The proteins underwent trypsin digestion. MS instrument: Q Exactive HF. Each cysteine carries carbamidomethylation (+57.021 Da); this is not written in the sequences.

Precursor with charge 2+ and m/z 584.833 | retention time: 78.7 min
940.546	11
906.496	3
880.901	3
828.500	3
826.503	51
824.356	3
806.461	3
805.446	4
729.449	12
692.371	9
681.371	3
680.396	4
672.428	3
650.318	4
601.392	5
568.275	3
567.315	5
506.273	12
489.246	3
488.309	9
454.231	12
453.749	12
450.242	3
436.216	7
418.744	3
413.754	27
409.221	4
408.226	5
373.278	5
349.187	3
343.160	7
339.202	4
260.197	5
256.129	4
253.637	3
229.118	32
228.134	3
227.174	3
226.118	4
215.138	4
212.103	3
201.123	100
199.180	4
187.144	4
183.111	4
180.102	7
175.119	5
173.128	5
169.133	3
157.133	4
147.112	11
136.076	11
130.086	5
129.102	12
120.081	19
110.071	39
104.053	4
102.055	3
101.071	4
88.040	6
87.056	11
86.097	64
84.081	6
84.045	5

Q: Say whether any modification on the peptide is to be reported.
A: Negative.

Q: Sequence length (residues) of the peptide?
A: A total of 11 residues.

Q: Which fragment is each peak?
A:
y1 +K 147.112
y2 +L 260.197
y3 +I 373.278
y4 +D 488.309
y5 +L 601.392
y6 +A 672.428
y7 +G 729.449
y8 +P 826.503
y8^2 413.754
y9 +N 940.546
b2 +DI 229.118
b3 +N 343.160
b6 +PGA 568.275
y1-H2O 129.102
y1-NH3 130.086
a1 88.040
a2 201.123
internal-IL-CO 199.180
internal-NP 212.103
internal-PGA 226.118
internal-IL 227.174
internal-IN 228.134
internal-PGAL 339.202
internal-PGALD 454.231
internal-PGALDI 567.315
K-NH3 immonium 84.081
L/I immonium 86.097
N immonium 87.056

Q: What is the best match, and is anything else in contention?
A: DINPGALDILK
P(correct): 99%
Lower-ranked matches: none

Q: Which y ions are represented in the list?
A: y1, y2, y3, y4, y5, y6, y7, y8 and y9.

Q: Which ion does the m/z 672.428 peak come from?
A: The ion observed at m/z 672.428 is y6. It represents the last 6 residues (ALDILK), charge 1+.

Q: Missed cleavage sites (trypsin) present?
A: Missed sites: 0.